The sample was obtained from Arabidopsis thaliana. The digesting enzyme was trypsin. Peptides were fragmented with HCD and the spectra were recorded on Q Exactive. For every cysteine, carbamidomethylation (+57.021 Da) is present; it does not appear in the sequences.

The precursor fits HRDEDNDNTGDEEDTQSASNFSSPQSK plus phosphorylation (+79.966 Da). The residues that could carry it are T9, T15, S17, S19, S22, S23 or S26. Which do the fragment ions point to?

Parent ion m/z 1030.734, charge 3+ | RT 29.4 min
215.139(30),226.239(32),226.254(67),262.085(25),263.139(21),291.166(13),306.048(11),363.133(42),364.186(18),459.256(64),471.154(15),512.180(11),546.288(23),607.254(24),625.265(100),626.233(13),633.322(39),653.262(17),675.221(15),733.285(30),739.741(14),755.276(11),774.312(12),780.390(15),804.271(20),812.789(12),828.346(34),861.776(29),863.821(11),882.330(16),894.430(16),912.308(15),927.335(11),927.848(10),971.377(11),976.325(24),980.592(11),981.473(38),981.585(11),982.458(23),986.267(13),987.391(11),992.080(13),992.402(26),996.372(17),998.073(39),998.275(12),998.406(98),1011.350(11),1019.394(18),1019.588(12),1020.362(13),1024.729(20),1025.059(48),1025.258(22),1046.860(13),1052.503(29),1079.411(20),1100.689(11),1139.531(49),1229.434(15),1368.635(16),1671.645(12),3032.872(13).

ion(s): b13++ at 804.271, b14++ at 861.776 and y13 at 1368.635 | fits: T9 | does not fit: T15. The observation of b14++ at 861.776, b16++ at 976.325 and y11 at 1139.531 is consistent with T9 and inconsistent with S17. The site that agrees with b14++ at 861.776, y9 at 981.473 and y11 at 1139.531 is T9 and not S19. T9 carries the modification: HRDEDNDNT(+79.97)GDEEDTQSASNFSSPQSK.

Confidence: secure
Matched peaks:
- y4, 459.256
- y5, 546.288
- a5, 625.265
- b11-H3PO4++, 626.233
- y6, 633.322
- b5, 653.262
- b11++, 675.221
- b12++, 739.741
- b13-H3PO4++, 755.276
- y7, 780.390
- b13++, 804.271
- b14-H3PO4++, 812.789
- b14++, 861.776
- b7, 882.330
- y8, 894.430
- b15++, 912.308
- b16-H3PO4++, 927.335
- b16++, 976.325
- y9, 981.473
- b8, 996.372
- prec-H3PO4+++, 998.073
- prec-H3PO4+++ iso1, 998.406
- prec-H2O+++, 1024.729
- prec-NH3+++, 1025.059
- b18-NH3++, 1046.860
- y10, 1052.503
- b9-H3PO4, 1079.411
- y11, 1139.531
- b21++, 1229.434
- y13, 1368.635